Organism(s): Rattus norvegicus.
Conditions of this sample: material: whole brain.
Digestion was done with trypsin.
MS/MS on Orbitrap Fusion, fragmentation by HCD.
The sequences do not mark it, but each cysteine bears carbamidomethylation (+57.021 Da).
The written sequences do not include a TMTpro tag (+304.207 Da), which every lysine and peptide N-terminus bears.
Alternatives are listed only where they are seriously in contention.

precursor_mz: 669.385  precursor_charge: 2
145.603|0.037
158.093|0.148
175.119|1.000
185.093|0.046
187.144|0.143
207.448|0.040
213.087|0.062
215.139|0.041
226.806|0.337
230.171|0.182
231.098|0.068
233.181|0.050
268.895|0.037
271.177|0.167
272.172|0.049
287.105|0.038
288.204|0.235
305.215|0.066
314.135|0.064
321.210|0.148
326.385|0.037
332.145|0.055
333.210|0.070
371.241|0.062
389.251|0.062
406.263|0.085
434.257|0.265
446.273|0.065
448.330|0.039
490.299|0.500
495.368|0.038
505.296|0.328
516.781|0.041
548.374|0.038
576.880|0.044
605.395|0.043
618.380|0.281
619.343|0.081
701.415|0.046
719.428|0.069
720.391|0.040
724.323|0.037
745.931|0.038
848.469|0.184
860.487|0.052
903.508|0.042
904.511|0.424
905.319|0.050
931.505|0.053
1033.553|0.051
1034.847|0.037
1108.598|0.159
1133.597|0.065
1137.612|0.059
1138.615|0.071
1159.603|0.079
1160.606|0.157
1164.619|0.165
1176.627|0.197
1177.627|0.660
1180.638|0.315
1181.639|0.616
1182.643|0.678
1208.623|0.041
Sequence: EALTETTLR, probability 0.99
Molecular formula: C51[13C]7H101N13[15N]2O20 | Calculated mass: 1336.7523 Da | Organism: Rattus norvegicus
Annotated peaks: 158.093 [y1-NH3+]; 175.119 [y1+]; 187.144 [internal LT-CO]; 213.087 [internal TE-H2O]; 215.139 [internal LT]; 231.098 [internal TE]; 271.177 [y2-NH3+]; 288.204 [y2+]; 305.215 [whole tag]; 314.135 [internal TET-H2O]; 332.145 [internal TET]; 371.241 [y3-H2O+]; 389.251 [y3+]; 406.263 [a1+]; 434.257 [b1+]; 490.299 [y4+]; 505.296 [b2+]; 618.380 [b3+]; 619.343 [y5+]; 701.415 [b4-H2O+]; 719.428 [b4+]; 720.391 [y6+]; 848.469 [b5+]; 904.511 [y8+]; 931.505 [b6-H2O+]